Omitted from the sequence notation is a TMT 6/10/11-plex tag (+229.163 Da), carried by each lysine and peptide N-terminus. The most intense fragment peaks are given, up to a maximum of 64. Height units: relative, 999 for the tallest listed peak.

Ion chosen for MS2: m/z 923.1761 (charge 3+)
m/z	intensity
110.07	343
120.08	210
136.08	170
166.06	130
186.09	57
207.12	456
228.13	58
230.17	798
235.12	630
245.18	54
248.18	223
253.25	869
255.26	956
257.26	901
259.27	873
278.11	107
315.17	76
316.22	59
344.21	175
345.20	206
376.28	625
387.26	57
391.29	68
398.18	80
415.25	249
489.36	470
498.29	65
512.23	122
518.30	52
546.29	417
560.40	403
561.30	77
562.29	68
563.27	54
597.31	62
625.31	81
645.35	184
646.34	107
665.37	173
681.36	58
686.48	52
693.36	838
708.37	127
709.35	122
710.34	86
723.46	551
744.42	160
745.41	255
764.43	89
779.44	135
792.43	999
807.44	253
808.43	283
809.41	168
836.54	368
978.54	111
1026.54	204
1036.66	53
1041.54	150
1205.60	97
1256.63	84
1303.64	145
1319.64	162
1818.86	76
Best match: NAM[Oxidation]FVPHYNLNANSIIYALK
Assignment confidence: 50%
Not ruled out: NAMFVPH[Oxidation]YNLNANSIIYALK, 35%; NAMFVP[Oxidation]HYNLNANSIIYALK, 10%
Neutral mass: 2766.506 Da
Fragment matches, assuming the first:
| m/z | ion |
|---|---|
| 110.07 | imm(H) |
| 120.08 | imm(F) |
| 136.08 | imm(Y) |
| 230.17 | whole tag |
| 245.18 | y2++ |
| 315.17 | internal-NSI |
| 316.22 | a1 |
| 344.21 | b1 |
| 376.28 | y1 |
| 387.26 | a2 |
| 398.18 | internal-PHY |
| 415.25 | b2 |
| 489.36 | y2 |
| 498.29 | b3-CH4SO |
| 512.23 | internal-PHYN |
| 560.40 | y3 |
| 562.29 | b3 |
| 625.31 | internal-PHYNL |
| 645.35 | b4-CH4SO |
| 681.36 | a4 |
| 709.35 | b4 |
| 723.46 | y4 |
| 744.42 | b5-CH4SO |
| 808.43 | b5 |
| 809.41 | b12++ |
| 836.54 | y5 |
| 978.54 | b7-CH4SO |
| 1036.66 | y7 |
| 1205.60 | b8 |
| 1319.64 | b9 |

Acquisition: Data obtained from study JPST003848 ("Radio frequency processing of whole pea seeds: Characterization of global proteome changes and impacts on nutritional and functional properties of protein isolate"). Species of origin: Lathyrus oleraceus subsp. oleraceus. Sample details: material: seed protein isolate. Proteins were proteolysed with trypsin. Measured on Q Exactive.